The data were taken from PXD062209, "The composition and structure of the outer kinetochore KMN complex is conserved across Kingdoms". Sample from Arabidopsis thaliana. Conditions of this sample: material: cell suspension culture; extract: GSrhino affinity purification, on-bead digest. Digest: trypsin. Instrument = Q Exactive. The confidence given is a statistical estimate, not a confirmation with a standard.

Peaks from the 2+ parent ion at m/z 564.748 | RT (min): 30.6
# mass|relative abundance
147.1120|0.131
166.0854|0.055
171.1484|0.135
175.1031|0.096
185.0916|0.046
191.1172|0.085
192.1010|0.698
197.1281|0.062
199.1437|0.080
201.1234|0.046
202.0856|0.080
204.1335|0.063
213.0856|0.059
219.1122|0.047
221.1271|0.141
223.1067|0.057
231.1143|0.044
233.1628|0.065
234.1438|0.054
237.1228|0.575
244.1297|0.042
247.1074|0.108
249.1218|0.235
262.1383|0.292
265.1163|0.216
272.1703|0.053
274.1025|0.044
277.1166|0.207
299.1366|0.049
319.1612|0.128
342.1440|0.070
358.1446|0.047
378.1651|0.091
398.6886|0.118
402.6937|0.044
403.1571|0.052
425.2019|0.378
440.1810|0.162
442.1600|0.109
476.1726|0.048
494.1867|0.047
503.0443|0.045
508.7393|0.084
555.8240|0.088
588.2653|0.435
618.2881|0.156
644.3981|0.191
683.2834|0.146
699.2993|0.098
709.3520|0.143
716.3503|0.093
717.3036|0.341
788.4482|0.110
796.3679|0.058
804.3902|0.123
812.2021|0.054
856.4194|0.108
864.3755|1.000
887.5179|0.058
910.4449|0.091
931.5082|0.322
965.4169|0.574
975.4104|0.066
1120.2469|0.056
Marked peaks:
147.1120  y1
262.1383  y2
425.2019  y3
588.2653  y4
717.3036  y5
864.3755  y6
965.4169  y7
265.1163  b2
244.1297  y2-H2O
699.2993  y5-H2O
247.1074  b2-H2O
237.1228  a2
221.1271  TF-CO internal
249.1218  TF internal
277.1166  FE internal
378.1651  TFE internal
440.1810  FEY internal
442.1600  YYD internal
ID: YTFEYYDK (prob. 0.99)
Modified residues: none
Calculated monoisotopic mass: 1127.4811 Da
Matched intensity: 53%
Backbone bonds with an ion: 7 of 7
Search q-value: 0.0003
Stretches of unproven order: none